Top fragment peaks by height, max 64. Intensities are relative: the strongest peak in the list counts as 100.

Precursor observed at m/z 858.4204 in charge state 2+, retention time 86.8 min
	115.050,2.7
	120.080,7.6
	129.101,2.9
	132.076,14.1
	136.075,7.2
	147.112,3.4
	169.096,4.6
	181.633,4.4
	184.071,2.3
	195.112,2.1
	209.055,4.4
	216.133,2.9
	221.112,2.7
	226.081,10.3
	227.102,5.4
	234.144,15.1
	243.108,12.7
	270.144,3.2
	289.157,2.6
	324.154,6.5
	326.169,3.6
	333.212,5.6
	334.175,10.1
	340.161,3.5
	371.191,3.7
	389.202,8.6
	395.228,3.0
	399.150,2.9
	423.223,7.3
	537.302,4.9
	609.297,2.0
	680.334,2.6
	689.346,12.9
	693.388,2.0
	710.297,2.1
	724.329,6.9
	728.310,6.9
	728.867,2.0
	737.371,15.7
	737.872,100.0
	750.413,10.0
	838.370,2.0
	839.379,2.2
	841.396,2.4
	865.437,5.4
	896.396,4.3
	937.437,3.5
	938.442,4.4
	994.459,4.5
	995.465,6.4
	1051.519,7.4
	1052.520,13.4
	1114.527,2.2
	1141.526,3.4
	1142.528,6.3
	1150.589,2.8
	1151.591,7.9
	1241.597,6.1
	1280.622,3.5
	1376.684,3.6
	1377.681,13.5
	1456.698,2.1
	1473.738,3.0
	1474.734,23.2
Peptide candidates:
1. NQPPEVWDGGVGFVSK 99%
Mods: none | Molecular formula: C78H114N20O24 | Calculated monoisotopic mass: 1714.8315 Da | Mass error: -3.1 ppm | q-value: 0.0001 | Precursor neutral mass: 1714.826 Da
Ion assignments: 120.080 -> imm(F), 129.101 -> y1-H2O, 147.112 -> y1, 216.133 -> y2-H2O, 226.081 -> b2-NH3, 234.144 -> y2, 243.108 -> b2, 324.154 -> internal PPE, 326.169 -> internal PEV, 333.212 -> y3, 334.175 -> internal FVS, 340.161 -> b3, 423.223 -> internal PPEV, 537.302 -> y5, 680.334 -> y13-NH3^2, 693.388 -> y7, 724.329 -> internal PPEVWD, 737.371 -> y14^2, 750.413 -> y8, 865.437 -> y9, 1051.519 -> y10, 1150.589 -> y11, 1376.684 -> y13, 1456.698 -> y14-NH3, 1473.738 -> y14

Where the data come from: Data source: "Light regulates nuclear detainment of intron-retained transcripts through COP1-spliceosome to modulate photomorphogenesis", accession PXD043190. Taxonomy: Arabidopsis thaliana. Sample conditions: genotype: DCS1 overexpression (YFP tag); treatment: immunoprecipitation bait DCS1 (YFP tag). Enzyme: trypsin. Instrument and fragmentation method: Orbitrap Fusion, HCD.